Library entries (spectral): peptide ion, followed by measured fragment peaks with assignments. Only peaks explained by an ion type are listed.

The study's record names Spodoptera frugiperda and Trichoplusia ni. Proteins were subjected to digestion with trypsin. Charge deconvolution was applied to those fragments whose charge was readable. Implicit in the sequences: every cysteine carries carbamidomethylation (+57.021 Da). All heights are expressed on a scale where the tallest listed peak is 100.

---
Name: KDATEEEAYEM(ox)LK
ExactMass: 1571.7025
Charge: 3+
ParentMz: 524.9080
mass_to_charge: [129.102, 136.076, 147.113, 244.129, 260.198, 315.166, 343.234, 398.205, 402.178, 407.233, 416.213, 420.186, 440.149, 472.277, 527.246, 536.275, 545.257, 635.339, 656.288, 674.302, 699.339, 706.376, 770.375, 785.331, 803.344, 835.417, 856.372, 874.381, 899.421]
RelativeIntensity: [6, 32, 5, 6, 7, 5, 5, 8, 9, 16, 8, 10, 9, 10, 14, 51, 29, 28, 11, 46, 100, 26, 46, 8, 56, 6, 5, 19, 11]
label: ["y1-H2O", "Y immonium", "y1", "b2", "y2", "b3", "y3-CH4SO", "b4-H2O", "b7^2+", "y3", "b4", "y10^3+", "internal YEM(ox)", "y4-CH4SO", "b5-H2O", "y4", "b5", "y5-CH4SO", "b6-H2O", "b6", "y5", "y6-CH4SO", "y6", "b7-H2O", "b7", "y7-CH4SO", "b8-H2O", "b8", "y7"]
Probability: 0.99

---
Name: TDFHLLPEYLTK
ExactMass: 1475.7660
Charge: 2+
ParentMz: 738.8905
mass_to_charge: [120.081, 129.102, 136.076, 147.113, 183.149, 211.145, 217.083, 227.103, 248.161, 251.153, 285.134, 390.167, 473.215, 501.209, 503.250, 557.323, 586.295, 614.294, 615.315, 727.381, 750.403, 863.493, 953.471, 976.568]
RelativeIntensity: [12, 12, 34, 30, 24, 9, 7, 13, 43, 7, 10, 10, 12, 58, 12, 11, 14, 54, 9, 63, 100, 67, 15, 61]
label: ["F immonium", "y1-H2O", "Y immonium", "y1", "internal LP-CO", "internal LP", "b2", "internal PE", "y2", "internal HL", "internal FH", "internal PEY", "a4", "b4", "internal LPEY", "y9^2+", "a5", "b5", "b10^2+", "b6", "y6", "y7", "b8", "y8"]
Probability: 0.99

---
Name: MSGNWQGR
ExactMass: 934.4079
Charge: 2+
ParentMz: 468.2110
mass_to_charge: [175.119, 191.085, 219.080, 232.141, 360.198, 546.282, 660.326, 717.342, 804.376]
RelativeIntensity: [5, 21, 5, 6, 8, 10, 8, 66, 100]
label: ["y1", "a2", "b2", "y2", "y3", "y4", "y5", "y6", "y7"]
Probability: 0.99

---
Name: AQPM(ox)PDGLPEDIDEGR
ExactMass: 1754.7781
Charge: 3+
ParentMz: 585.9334
mass_to_charge: [175.119, 181.097, 183.076, 199.108, 200.103, 227.103, 232.141, 245.096, 270.110, 342.130, 361.183, 383.192, 444.188, 456.706, 476.210, 570.237, 589.295, 627.279, 704.321, 713.286, 762.379, 815.355, 826.375, 833.363, 930.418, 1100.520, 1312.607]
RelativeIntensity: [1, 2, 6, 8, 9, 6, 4, 23, 4, 8, 12, 3, 1, 4, 14, 3, 15, 12, 38, 9, 5, 3, 10, 27, 100, 4, 23]
label: ["y1", "y3^2+", "b2-NH3", "internal PE-CO", "b2", "internal PE", "y2", "internal PM(ox)", "internal PDG", "internal PED", "y3", "internal PDGL", "b4", "y8-H2O^2+", "y4", "internal PEDID", "y5", "internal PM(ox)PDGL", "y6", "b7", "b8-CH4SO", "y7-H2O", "b8", "y7", "y8", "y10", "y12"]
Probability: 0.99